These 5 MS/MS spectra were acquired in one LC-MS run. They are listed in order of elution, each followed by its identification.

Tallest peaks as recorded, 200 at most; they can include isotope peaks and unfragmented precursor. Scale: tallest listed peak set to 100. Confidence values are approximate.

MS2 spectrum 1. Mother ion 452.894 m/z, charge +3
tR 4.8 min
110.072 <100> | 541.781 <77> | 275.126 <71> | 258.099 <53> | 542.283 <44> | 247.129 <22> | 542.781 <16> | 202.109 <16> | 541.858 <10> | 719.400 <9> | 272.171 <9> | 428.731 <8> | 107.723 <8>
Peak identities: 272.171: y2+ +PR | 719.400: y6+ | 428.731: y7++ +H | 541.781: y9++ +PE | 275.126: b2+ +HH | 247.129: a2+ | 110.072: imm H | 542.283: y9++ 13C | 542.781: y9++ 13C2
Match: HHPEHFSGRPR 0.90
PTMs: none; Formula: C59H85N23O15; Theoretical neutral mass: 1355.6595 Da; Bonds covered: 4 of 10

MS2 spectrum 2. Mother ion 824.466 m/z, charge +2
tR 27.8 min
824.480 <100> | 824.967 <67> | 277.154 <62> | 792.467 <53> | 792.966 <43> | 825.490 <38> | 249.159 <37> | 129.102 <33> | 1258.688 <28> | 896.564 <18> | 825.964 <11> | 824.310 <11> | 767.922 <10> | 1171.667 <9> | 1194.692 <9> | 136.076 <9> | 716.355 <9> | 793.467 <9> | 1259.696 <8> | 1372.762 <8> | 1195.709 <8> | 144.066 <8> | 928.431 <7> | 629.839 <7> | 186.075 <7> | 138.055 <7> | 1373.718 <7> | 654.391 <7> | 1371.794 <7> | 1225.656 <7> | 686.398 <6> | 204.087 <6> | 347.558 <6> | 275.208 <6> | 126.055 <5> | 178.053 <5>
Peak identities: 275.208: y2+ +KK | 896.564: y8+ | 1171.667: y11+ +GM(ox)A | 1258.688: y12+ +S | 629.839: y12++ | 1371.794: y13+ +I | 686.398: y13++ | 767.922: y14++ +Y | 277.154: b2+ +IY | 1373.718: b13+ | 129.102: y1-H2O+ | 1194.692: y12-CH4SO+ | 654.391: y13-CH4SO++ | 249.159: a2+ | 792.467: precursor-CH4SO++ | 136.076: imm Y | 792.966: precursor-CH4SO++ 13C | 793.467: precursor-CH4SO++ 13C2 | 1259.696: y12+ 13C
Match: IYISGM(ox)APRPSLAKK 0.90
PTMs: oxidation on M6; Formula: C74H126N20O20S; Theoretical neutral mass: 1646.9178 Da; Bonds covered: 6 of 14

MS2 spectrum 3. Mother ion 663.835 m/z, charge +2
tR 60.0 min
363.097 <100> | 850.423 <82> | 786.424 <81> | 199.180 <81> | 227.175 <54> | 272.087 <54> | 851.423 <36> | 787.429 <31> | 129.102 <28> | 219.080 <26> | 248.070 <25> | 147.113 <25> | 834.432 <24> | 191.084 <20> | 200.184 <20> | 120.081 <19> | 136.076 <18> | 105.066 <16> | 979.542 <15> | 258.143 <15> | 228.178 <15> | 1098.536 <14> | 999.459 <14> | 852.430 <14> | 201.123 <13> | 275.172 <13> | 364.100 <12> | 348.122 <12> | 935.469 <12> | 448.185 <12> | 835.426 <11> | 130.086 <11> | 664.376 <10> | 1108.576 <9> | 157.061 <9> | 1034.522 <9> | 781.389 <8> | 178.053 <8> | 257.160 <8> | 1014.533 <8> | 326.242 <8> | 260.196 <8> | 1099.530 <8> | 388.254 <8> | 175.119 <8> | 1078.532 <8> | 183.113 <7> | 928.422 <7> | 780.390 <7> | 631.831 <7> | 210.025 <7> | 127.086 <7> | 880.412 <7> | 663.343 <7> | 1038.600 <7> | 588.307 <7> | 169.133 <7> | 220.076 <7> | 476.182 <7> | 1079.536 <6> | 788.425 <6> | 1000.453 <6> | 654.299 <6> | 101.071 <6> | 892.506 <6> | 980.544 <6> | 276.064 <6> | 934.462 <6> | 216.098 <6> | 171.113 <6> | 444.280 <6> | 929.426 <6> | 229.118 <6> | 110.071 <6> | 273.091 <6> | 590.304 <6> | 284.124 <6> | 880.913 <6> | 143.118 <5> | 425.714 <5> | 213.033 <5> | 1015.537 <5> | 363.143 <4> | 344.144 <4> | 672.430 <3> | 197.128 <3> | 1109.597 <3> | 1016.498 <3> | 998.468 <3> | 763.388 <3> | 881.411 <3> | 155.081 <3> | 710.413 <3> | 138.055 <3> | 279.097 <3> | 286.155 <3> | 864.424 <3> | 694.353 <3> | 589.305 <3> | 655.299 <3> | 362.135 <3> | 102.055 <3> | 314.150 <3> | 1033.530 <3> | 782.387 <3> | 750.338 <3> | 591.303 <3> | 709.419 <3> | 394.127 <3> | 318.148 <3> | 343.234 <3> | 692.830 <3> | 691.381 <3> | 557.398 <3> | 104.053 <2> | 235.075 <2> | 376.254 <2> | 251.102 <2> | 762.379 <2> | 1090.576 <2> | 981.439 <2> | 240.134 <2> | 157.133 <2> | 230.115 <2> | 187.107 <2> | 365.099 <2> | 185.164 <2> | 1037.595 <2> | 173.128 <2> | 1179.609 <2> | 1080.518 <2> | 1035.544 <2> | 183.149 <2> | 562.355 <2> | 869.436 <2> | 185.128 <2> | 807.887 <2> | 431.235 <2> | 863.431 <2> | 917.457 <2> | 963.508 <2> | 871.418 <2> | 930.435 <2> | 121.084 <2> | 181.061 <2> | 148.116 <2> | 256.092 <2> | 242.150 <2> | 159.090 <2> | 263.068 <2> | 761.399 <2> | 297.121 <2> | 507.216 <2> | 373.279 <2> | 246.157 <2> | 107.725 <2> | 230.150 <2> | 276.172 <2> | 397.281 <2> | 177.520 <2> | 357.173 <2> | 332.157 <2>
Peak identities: 147.113: y1+ +K | 260.196: y2+ +L | 373.279: y3+ +L | 557.398: y5+ +IA | 672.430: y6+ +D | 892.506: y8+ +GY | 979.542: y9+ +S | 1108.576: y10+ +E | 1179.609: y11+ +A | 590.304: y11++ | 219.080: b2+ +M(ox)A | 348.122: b3+ +E | 129.102: y1-H2O+ | 130.086: y1-NH3+ | 1090.576: y10-H2O+ | 155.081: b2-CH4SO+ | 284.124: b3-CH4SO+ | 191.084: a2+ | 631.831: precursor-CH4SO++ | 102.055: imm E | 104.053: imm M | 136.076: imm Y | 148.116: y1+ 13C | 980.544: y9+ 13C
Match: M(ox)AESGYDIALLK 0.90
PTMs: oxidation on M1; Formula: C58H95N13O20S; Theoretical neutral mass: 1325.6537 Da; Bonds covered: 9 of 11

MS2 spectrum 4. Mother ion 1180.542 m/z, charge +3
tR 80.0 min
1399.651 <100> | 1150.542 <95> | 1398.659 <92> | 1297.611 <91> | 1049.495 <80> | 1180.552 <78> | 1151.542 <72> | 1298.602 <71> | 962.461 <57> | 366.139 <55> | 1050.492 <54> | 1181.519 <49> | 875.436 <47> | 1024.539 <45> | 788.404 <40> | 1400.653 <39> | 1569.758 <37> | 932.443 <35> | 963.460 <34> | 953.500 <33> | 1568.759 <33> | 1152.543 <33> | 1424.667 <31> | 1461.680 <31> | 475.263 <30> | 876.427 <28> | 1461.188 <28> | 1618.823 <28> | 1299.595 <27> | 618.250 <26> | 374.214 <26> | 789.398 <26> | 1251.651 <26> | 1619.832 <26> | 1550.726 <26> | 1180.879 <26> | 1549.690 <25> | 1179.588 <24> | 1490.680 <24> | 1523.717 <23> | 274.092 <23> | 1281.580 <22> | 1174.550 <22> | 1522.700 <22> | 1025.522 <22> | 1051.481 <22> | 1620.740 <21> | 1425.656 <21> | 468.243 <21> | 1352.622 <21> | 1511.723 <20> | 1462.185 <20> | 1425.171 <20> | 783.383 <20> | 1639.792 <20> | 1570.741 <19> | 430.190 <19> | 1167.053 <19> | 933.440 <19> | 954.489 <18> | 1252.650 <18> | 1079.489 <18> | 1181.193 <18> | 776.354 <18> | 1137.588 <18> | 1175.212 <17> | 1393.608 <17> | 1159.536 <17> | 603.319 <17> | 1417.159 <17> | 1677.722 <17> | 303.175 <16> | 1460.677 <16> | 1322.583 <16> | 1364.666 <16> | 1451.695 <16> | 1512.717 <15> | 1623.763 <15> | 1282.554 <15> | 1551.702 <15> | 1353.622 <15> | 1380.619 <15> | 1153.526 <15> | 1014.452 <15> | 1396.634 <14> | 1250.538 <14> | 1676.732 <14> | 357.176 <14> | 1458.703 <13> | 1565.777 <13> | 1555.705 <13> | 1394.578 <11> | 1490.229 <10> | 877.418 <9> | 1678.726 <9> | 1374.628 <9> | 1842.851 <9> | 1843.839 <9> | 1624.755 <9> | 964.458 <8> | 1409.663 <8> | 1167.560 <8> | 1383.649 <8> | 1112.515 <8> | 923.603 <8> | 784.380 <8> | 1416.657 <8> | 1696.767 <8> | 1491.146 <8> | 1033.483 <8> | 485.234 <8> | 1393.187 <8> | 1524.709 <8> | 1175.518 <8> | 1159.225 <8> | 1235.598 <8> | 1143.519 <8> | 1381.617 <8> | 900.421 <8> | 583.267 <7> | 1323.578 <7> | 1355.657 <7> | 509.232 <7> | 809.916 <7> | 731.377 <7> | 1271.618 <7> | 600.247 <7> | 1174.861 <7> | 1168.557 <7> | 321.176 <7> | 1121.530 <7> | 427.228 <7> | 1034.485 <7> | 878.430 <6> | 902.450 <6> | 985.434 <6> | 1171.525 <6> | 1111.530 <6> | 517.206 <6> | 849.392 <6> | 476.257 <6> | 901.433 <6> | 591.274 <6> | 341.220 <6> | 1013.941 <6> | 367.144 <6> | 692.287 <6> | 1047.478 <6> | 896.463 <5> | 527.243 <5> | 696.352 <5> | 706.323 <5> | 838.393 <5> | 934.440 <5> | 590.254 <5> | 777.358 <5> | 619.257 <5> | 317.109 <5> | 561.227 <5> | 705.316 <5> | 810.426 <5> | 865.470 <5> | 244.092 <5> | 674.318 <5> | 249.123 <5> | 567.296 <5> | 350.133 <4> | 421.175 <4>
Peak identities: 321.176: y3+ +SSK | 468.243: y4+ +F | 583.267: y5+ +D | 696.352: y6+ +L | 783.383: y7+ +S | 896.463: y8+ +L | 953.500: y9+ +G | 1024.539: y10+ +A | 1137.588: y11+ +I | 1251.651: y12+ +N | 1565.777: y15+ +NSL | 902.450: y17++ +HT | 1235.598: y22++ | 1352.622: y24++ +YA | 1424.667: y26++ +GS | 1555.705: y28++ +MM | 430.190: b4+ | 561.227: b5+ +M | 1322.583: b24++ | 1523.717: y28-CH4SO++ | 1174.550: precursor-H2O+++ | 1174.861: precursor-NH3+++ | 784.380: y7+ 13C | 1252.650: y12+ 13C | 1425.171: y26++ 13C
Match: LSNDMMGSYAEM(ox)KFDHTNSLNIAGLSLDFSSK 0.85; or none of these 0.15
PTMs: oxidation on M12; Formula: C151H235N39O53S3; Theoretical neutral mass: 3538.6055 Da; Bonds covered: 17 of 31

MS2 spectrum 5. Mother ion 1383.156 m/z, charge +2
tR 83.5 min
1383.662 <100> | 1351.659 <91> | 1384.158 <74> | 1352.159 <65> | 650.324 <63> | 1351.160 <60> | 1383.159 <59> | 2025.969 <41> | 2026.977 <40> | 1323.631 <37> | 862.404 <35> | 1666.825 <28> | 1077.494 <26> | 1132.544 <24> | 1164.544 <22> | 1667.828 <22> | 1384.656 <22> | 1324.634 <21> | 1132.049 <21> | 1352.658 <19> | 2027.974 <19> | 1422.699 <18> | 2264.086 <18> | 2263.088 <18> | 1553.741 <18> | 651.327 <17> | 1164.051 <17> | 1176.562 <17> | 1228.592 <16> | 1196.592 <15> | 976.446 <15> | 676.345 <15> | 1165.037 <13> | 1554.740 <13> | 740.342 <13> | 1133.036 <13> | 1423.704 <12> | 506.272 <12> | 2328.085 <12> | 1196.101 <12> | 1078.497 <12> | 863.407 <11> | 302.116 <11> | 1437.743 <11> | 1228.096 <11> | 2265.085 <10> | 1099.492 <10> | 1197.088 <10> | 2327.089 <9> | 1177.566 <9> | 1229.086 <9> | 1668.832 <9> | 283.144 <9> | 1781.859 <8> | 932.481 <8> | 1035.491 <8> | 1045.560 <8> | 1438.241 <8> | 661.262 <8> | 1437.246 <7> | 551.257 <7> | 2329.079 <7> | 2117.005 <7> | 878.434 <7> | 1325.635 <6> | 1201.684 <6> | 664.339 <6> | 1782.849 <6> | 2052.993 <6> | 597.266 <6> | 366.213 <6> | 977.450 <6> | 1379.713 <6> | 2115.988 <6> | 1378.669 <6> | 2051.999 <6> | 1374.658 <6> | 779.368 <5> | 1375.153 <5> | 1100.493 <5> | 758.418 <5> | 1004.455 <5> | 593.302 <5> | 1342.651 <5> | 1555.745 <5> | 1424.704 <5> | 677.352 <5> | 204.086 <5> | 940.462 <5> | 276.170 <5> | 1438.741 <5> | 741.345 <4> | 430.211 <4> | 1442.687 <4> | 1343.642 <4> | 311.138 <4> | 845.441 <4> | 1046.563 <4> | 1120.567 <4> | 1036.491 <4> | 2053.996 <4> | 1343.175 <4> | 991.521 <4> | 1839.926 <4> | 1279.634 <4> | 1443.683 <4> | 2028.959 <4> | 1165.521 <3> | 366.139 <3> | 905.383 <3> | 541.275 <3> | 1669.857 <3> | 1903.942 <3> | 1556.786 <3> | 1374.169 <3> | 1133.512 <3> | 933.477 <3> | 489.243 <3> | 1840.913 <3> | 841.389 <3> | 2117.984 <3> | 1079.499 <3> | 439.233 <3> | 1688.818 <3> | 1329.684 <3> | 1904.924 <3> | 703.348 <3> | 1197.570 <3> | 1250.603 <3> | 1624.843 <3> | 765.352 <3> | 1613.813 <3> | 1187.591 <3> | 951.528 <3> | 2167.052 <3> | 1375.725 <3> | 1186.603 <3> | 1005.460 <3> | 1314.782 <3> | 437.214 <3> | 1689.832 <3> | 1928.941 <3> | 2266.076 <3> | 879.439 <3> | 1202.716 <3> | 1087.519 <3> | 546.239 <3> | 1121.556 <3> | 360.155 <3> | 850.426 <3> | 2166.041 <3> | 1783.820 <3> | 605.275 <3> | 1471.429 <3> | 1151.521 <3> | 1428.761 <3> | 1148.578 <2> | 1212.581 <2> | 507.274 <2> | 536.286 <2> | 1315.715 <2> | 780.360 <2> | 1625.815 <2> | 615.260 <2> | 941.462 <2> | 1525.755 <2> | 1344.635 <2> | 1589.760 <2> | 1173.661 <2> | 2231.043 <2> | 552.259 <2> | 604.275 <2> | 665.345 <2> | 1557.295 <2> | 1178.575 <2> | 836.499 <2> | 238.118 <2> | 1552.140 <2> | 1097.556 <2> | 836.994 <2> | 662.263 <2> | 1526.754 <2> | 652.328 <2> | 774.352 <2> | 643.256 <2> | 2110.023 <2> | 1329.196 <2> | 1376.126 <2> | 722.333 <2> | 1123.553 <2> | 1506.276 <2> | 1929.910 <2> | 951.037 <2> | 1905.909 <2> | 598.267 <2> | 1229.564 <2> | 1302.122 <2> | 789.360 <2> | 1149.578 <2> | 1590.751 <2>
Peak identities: 506.272: y4+ | 650.324: y6+ +GS | 765.352: y7+ +D | 862.404: y8+ +P | 976.446: y9+ +N | 1077.494: y10+ +T | 1176.562: y11+ +V | 1323.631: y12+ +F | 1422.699: y13+ +V | 1553.741: y14+ +M | 1666.825: y15+ +L | 1781.859: y16+ +D | 2025.969: y18+ +PF | 2327.089: y21+ +PGM(ox) | 1164.051: y21++ | 1228.096: y22++ +K | 311.138: b2+ +YF | 439.233: b3+ +K | 536.286: b4+ +P | 593.302: b5+ +G | 740.342: b6+ +M(ox) | 1099.492: b9+ +PFD | 1212.581: b10+ +L | 1442.687: b12+ +MV | 1589.760: b13+ +F | 1688.818: b14+ +V | 2115.988: b18+ | 489.243: y4-NH3+ | 2166.041: y20-CH4SO+ | 2263.088: y21-CH4SO+ | 1132.049: y21-CH4SO++ | 676.345: b6-CH4SO+ | 722.333: b6-H2O+ | 1035.491: b9-CH4SO+ | 1148.578: b10-CH4SO+ | 1525.755: b13-CH4SO+ | 2051.999: b18-CH4SO+ | 283.144: a2+ | 1351.160: precursor-CH4SO++ | 1383.159: precursor++ | 276.170: int(FK) | 302.116: int(PGM(ox)) | 360.155: int(PFD) | 430.211: int(KPGM(ox)) | 546.239: int(PGM(ox)PF) | 604.275: int(PFDLM) | 661.262: int(PGM(ox)PFD) | 703.348: int(PFDLMV) | 507.274: y4+ 13C | 651.327: y6+ 13C | 652.328: y6+ 13C2 | 662.263: int(PGM(ox)PFD) 13C | 677.352: b6-CH4SO+ 13C | 741.345: b6+ 13C | 863.407: y8+ 13C | 977.450: y9+ 13C | 1036.491: b9-CH4SO+ 13C | 1078.497: y10+ 13C | 1079.499: y10+ 13C2 | 1100.493: b9+ 13C | 1132.544: y21-CH4SO++ 13C | 1133.036: y21-CH4SO++ 13C2 | 1149.578: b10-CH4SO+ 13C | 1164.544: y21++ 13C | 1165.037: y21++ 13C2 | 1177.566: y11+ 13C | 1178.575: y11+ 13C2 | 1228.592: y22++ 13C | 1229.086: y22++ 13C2 | 1324.634: y12+ 13C | 1325.635: y12+ 13C2 | 1351.659: precursor-CH4SO++ 13C | 1352.159: precursor-CH4SO++ 13C2 | 1352.658: precursor-CH4SO++ 13C3 | 1383.662: precursor++ 13C | 1384.158: precursor++ 13C2 | 1384.656: precursor++ 13C3 | 1423.704: y13+ 13C | 1424.704: y13+ 13C2 | 1443.683: b12+ 13C | 1526.754: b13-CH4SO+ 13C | 1554.740: y14+ 13C | 1555.745: y14+ 13C2 | 1590.751: b13+ 13C | 1667.828: y15+ 13C | 1668.832: y15+ 13C2 | 1689.832: b14+ 13C | 1782.849: y16+ 13C | 2026.977: y18+ 13C | 2027.974: y18+ 13C2 | 2052.993: b18-CH4SO+ 13C | 2053.996: b18-CH4SO+ 13C2 | 2117.005: b18+ 13C | 2167.052: y20-CH4SO+ 13C | 2264.086: y21-CH4SO+ 13C | 2265.085: y21-CH4SO+ 13C2 | 2266.076: y21-CH4SO+ 13C3 | 2328.085: y21+ 13C | 2329.079: y21+ 13C2
Match: YFKPGM(ox)PFDLMVFVTNPDGSPAYR 0.99
PTMs: oxidation on M6; Formula: C129H185N29O35S2; Theoretical neutral mass: 2764.3029 Da; Bonds covered: 17 of 23

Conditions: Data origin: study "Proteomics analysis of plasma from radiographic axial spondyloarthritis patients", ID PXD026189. Species sampled: Homo sapiens. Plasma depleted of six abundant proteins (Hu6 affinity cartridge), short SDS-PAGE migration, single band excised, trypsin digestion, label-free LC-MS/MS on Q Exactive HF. Experimental condition: material: depleted plasma; treatment: adalimumab; clinical group: axial spondyloarthritis, non-responder. Proteolysis: trypsin. Spectra from Q Exactive HF.